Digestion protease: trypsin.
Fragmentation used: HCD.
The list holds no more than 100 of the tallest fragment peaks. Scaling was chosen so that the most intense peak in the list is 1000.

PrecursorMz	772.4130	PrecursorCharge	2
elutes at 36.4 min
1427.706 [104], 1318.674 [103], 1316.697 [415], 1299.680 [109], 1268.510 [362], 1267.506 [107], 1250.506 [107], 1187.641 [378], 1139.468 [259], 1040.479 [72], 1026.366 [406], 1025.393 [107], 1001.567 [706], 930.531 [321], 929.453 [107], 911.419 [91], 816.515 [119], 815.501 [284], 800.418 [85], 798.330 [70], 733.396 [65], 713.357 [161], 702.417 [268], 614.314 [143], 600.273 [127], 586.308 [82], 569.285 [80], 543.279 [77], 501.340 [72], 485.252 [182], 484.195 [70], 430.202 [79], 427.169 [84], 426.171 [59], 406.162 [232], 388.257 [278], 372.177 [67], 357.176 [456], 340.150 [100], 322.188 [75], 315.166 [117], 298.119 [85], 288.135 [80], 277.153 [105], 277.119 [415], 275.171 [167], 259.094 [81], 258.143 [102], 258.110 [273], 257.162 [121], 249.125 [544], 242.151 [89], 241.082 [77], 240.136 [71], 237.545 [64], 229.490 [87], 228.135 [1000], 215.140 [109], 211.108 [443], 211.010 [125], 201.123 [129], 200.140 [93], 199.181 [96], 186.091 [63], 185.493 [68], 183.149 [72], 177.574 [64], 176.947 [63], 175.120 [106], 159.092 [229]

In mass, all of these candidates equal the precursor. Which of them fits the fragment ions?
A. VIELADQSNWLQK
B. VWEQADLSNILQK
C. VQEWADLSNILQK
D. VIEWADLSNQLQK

Candidate C. A count of matched b and y ions gives 2 for A, 8 for B, 12 for C and 2 for D.

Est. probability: 0.99
Ions assigned: 159.092 = immonium W | 200.140 = a2 | 201.123 = internal LS | 211.108 = b2-NH3 | 228.135 = b2 | 242.151 = internal LQ | 257.162 = y2-H2O | 258.110 = internal QE | 258.143 = y2-NH3 | 275.171 = y2 | 315.166 = internal LSN | 340.150 = b3-NH3 | 357.176 = b3 | 388.257 = y3 | 501.340 = y4 | 702.417 = y6 | 815.501 = y7 | 911.419 = b8-H2O | 929.453 = b8 | 930.531 = y8 | 1001.567 = y9 | 1187.641 = y10 | 1299.680 = y11-NH3 | 1316.697 = y11 | 1427.706 = y12-NH3